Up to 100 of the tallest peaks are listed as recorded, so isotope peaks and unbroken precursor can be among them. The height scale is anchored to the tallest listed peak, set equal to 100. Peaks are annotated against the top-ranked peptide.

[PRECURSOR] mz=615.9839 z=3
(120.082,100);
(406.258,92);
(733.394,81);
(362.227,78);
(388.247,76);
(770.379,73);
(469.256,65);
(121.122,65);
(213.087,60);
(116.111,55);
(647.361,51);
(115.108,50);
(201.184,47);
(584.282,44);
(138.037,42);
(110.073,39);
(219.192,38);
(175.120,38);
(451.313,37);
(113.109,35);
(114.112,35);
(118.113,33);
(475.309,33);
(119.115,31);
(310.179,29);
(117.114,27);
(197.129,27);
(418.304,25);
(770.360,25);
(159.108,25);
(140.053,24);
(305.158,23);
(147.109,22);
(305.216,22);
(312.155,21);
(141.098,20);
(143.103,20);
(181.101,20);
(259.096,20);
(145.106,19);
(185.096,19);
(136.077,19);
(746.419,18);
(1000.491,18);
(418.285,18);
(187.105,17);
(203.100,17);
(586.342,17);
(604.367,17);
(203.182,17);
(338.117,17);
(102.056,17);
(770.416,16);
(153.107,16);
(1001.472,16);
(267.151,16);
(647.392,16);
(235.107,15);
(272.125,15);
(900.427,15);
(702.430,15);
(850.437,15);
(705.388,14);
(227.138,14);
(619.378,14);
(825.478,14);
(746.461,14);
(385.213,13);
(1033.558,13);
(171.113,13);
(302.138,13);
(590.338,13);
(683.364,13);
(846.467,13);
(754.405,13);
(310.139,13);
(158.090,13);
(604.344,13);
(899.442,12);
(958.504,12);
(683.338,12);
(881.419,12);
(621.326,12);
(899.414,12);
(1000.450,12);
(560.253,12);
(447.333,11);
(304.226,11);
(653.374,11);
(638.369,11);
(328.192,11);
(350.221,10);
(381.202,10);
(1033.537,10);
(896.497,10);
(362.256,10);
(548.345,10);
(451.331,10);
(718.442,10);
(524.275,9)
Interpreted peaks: imm E = 102.06, tag reporter = 113.11, tag reporter = 114.11, tag reporter = 115.11, tag reporter = 116.11, tag reporter = 117.11, tag reporter = 118.11, tag reporter = 119.12, tag reporter = 121.12, y1-NH3+ = 158.09, y1+ = 175.12, y2-NH3+ = 305.16, b1+ = 406.26, y3+ = 469.26, a2+ = 475.31, y4+ = 584.28, b3-H2O+ = 586.34, b3+ = 604.37, y5+ = 683.36, b4+ = 733.39, y6+ = 770.38, y7-H2O+ = 881.42, y7+ = 899.41, y8+ = 1000.49
Potential peptides: {"(itraq8)-TPTELTESVDFFR": "secure"}
Modified residues: an iTRAQ 8-plex tag on the N-terminus | Formula: C76[13C]7H128N19[15N]O27 | Mass error: -8.9 ppm | Intensity explained: 36% | Cleavages seen: 10 of 12 | Source protein: Chalcone-flavonone isomerase family protein (Ahy_B09g099540, A0A444XU33) | Organism: Arachis hypogaea

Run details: The sample analysed here came from Arachis hypogaea. Protease used: trypsin. Data were collected on TripleTOF 5600.